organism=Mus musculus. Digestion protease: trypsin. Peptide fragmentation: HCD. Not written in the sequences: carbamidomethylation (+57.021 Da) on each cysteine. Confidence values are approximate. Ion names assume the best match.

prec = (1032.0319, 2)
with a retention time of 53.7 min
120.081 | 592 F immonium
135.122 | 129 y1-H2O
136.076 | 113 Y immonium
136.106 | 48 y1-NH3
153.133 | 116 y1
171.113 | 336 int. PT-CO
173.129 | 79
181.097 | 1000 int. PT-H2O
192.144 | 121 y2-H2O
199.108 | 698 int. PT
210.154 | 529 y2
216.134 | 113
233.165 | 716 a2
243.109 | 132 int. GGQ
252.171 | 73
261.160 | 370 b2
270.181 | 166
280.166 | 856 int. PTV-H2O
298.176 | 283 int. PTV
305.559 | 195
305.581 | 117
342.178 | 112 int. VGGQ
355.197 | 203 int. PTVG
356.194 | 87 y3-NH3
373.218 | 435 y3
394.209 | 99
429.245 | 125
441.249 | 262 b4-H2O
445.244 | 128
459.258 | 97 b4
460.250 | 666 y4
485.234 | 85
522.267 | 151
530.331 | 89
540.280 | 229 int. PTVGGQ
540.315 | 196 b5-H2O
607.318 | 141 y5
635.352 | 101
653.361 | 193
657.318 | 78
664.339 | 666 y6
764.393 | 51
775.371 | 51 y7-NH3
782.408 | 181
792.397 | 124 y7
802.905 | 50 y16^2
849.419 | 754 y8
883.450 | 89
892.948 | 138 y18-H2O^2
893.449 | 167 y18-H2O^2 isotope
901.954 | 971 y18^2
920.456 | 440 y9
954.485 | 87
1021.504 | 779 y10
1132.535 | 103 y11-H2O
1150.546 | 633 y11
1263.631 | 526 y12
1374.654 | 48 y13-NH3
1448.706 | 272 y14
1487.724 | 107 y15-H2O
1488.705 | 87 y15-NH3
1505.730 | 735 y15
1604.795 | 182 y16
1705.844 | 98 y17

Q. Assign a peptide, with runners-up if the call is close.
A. FLPTVGGQLETAGQGFSYGK[+6.0201] - 99%

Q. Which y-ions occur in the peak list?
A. y1, y2, y3, y4, y5, y6, y7, y8, y9, y10, y11, y12, y14, y15, y16, y17 and y18.